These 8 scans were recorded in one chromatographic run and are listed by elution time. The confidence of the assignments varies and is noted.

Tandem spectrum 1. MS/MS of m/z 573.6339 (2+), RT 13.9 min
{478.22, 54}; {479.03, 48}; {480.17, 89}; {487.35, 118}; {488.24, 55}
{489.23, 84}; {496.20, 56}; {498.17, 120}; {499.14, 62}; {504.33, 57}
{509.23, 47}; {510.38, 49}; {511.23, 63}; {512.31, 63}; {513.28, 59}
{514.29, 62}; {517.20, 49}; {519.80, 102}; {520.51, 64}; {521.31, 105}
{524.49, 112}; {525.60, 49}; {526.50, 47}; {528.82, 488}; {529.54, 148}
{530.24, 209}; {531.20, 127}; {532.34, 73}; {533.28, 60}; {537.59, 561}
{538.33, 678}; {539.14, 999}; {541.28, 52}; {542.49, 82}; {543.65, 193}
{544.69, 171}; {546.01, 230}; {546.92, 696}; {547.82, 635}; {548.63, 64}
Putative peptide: no peptide assigned
Measured neutral mass: 1145.253 Da

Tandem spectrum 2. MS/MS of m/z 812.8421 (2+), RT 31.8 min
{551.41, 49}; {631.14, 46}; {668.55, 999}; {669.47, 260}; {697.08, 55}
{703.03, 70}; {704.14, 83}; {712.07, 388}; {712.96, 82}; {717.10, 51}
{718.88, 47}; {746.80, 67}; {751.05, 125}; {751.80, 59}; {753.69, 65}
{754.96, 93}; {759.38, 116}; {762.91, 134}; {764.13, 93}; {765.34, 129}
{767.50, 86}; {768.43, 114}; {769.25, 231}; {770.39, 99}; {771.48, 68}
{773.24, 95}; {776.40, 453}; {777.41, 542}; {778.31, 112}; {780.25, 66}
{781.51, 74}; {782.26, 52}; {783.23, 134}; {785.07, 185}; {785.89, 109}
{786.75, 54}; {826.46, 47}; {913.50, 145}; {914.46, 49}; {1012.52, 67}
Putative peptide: TTSPPEVSGY[Phospho]SYEK - 40%; TTSPPEVSGYSY[Phospho]EK - 35%; TTSPPEVSGYS[Phospho]YEK - 15%
Positional isomers that this scan does not fully resolve.
Measured neutral mass: 1623.670 Da
Identified fragments, taking the likeliest candidate: y5 (769.25), y6 (826.46), y7 (913.50), y8 (1012.52), y11^2 (668.55), y12^2 (712.07), y5 13C (770.39), y7 13C (914.46)

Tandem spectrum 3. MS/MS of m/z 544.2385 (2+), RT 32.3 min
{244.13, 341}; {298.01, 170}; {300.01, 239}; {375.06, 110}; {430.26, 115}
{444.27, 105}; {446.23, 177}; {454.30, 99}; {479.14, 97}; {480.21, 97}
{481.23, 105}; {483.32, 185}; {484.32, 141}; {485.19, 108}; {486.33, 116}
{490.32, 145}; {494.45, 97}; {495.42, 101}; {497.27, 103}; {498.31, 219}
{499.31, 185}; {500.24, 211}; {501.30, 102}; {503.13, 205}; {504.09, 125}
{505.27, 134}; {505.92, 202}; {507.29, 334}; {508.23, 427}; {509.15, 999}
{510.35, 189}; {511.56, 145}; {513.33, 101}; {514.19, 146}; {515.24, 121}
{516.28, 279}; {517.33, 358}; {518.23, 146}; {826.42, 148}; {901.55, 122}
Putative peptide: GEY[Phospho]DVTVPK - 90%
Modifications: phosphorylation on Y3; Intensity explained: 11%; Bonds covered: 4 of 8; Measured neutral mass: 1086.462 Da
Identified fragments: y2 (244.13), y4 (444.27), y7 (901.55), b3 (430.26), b7-H2O (826.42)

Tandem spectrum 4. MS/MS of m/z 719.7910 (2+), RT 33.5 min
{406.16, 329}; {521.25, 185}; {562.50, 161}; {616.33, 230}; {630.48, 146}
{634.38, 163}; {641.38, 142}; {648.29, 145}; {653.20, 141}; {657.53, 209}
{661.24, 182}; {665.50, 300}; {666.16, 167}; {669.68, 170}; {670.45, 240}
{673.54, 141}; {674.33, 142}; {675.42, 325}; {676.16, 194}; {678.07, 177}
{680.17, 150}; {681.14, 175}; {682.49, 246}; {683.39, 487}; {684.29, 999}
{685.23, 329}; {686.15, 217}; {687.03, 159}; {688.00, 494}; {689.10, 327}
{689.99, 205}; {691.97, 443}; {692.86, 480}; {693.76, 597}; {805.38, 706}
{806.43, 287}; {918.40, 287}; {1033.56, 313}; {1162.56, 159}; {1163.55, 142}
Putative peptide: M[Oxidation]EEDIY[Phospho]TNLSK - 98%
Modifications: oxidation on M1 and phosphorylation on Y6; Intensity explained: 27%; Bonds covered: 5 of 10; Measured neutral mass: 1437.567 Da
Identified fragments: y5 (562.50), y6 (805.38), y7 (918.40), y8 (1033.56), y9 (1162.56), b3 (406.16), b4 (521.25), b5 (634.38), b5-H2O (616.33), y6 13C (806.43), y9 13C (1163.55)

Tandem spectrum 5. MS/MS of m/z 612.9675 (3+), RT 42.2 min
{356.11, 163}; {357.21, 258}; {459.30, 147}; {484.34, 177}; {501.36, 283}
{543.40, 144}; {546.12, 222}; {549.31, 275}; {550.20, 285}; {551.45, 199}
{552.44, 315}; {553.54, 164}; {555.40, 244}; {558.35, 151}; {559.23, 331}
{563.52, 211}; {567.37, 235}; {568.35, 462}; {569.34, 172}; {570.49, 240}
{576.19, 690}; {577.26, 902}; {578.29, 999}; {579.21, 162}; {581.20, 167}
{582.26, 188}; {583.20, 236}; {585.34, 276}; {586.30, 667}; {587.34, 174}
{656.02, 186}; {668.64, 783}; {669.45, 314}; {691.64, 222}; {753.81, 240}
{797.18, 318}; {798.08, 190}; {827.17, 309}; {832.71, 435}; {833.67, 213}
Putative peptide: no confident match
Measured neutral mass: 1835.881 Da

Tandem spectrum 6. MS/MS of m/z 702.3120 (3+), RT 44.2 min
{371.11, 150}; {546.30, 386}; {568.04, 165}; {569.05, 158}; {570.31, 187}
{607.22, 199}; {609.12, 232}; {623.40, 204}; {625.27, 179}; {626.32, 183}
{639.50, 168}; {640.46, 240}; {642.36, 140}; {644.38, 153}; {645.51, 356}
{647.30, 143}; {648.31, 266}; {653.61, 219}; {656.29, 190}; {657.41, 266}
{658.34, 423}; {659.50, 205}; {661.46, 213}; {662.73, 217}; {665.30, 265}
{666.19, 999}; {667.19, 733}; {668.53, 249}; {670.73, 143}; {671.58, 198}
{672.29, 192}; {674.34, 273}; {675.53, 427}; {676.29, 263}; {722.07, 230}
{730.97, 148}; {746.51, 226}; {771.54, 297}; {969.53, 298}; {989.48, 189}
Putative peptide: APQATQEQDFY[Phospho]TVELER - 90%
Modifications: phosphorylation on Y11; Intensity explained: 24%; Bonds covered: 6 of 16; Measured neutral mass: 2103.914 Da
Identified fragments: y4 (546.30), y5 (645.51), y6 (746.51), y7 (989.48), y9^2 (626.32), b9 (969.53), b12^2 (730.97), b11-H2O^2 (671.58), b12-H2O^2 (722.07), b13-H2O^2 (771.54)

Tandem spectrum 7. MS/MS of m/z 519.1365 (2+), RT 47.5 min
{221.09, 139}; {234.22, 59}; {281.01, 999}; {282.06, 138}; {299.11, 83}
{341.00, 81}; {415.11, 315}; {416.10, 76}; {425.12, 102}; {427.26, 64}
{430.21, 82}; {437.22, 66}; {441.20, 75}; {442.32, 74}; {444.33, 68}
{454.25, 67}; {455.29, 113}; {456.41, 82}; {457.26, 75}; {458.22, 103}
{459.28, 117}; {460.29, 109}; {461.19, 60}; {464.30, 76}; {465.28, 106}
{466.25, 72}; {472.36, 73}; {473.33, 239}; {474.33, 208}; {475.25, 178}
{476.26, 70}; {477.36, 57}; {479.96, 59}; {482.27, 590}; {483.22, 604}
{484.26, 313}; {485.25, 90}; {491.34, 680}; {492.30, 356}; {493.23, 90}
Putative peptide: no peptide assigned
Measured neutral mass: 1036.258 Da

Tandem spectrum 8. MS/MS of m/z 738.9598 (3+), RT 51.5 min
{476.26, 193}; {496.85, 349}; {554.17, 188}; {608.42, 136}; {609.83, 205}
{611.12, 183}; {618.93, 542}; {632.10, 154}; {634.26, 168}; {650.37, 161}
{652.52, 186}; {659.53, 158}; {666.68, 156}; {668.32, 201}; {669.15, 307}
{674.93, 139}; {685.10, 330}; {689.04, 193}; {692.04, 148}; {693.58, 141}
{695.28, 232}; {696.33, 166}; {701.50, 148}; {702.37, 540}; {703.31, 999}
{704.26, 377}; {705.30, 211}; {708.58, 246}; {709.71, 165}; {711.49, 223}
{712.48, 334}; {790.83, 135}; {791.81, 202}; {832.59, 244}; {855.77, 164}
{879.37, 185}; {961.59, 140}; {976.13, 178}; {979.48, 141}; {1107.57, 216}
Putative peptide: DSSSQENMVEDC[+58.0055]LY[+79.9663]ETVK - 80%; DSSSQENMVEDC[+58.0055]LYET[+79.9663]VK - 10%
Positional isomers that this scan does not fully resolve.
Measured neutral mass: 2213.858 Da
Identified fragments, taking the likeliest candidate: y4 (476.26), y6 (832.59), y10^2 (669.15), y12^2 (791.81), y13^2 (855.77), b6 (634.26), b8 (879.37), b10 (1107.57), b10^2 (554.17), y5-NH3 (702.37)

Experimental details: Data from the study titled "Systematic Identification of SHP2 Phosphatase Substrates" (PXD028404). organism=Homo sapiens. EGF-stimulated HEK293 cells; tryptic digestion; phosphopeptides enriched by PolyMAC after immunoprecipitation, or by PT66 pY antibody plus PolyMAC for global analysis; LC-MS/MS on LTQ Orbitrap Velos; Proteome Discoverer 2.2. Protease for the digest: trypsin. The peptide ions were fragmented by CID; the mass spectrometer was LTQ Orbitrap Velos. Fragment masses are of low resolution, good to about 0.5 m/z.